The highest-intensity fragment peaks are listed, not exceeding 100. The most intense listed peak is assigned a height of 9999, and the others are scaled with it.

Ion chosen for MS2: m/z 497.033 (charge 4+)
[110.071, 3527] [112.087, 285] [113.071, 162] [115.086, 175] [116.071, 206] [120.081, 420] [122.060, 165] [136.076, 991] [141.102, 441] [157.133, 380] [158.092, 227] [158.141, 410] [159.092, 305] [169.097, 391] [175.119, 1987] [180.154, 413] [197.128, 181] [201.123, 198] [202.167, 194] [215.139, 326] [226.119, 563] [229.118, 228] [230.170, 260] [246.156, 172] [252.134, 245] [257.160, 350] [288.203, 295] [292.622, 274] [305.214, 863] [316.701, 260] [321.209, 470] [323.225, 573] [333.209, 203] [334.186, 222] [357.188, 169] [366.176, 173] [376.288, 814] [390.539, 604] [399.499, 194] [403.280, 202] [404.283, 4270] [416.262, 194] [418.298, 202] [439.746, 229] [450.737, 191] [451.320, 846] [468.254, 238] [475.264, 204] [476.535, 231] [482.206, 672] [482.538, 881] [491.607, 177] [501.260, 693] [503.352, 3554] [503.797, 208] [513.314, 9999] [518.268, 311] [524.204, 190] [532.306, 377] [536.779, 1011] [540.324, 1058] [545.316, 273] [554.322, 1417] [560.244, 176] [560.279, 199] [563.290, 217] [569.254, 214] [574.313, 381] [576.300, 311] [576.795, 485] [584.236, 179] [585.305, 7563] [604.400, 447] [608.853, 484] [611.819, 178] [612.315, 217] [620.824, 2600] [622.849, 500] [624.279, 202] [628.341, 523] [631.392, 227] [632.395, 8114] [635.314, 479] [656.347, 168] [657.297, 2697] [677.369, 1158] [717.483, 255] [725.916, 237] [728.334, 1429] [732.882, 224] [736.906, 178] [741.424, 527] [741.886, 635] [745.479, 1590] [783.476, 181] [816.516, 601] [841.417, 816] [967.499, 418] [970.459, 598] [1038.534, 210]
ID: none found
Observed mass: 1984.103 Da

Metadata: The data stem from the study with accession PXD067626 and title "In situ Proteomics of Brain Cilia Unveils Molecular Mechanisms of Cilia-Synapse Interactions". The biological source of the sample is Mus musculus. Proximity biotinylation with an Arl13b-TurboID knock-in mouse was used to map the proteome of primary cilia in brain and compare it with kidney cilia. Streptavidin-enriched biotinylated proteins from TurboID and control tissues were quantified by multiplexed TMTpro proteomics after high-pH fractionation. Experimental condition: extract: streptavidin-enriched biotinylated proteins; fraction: fraction 4. The sample was digested using trypsin. The peptide ions were fragmented by HCD.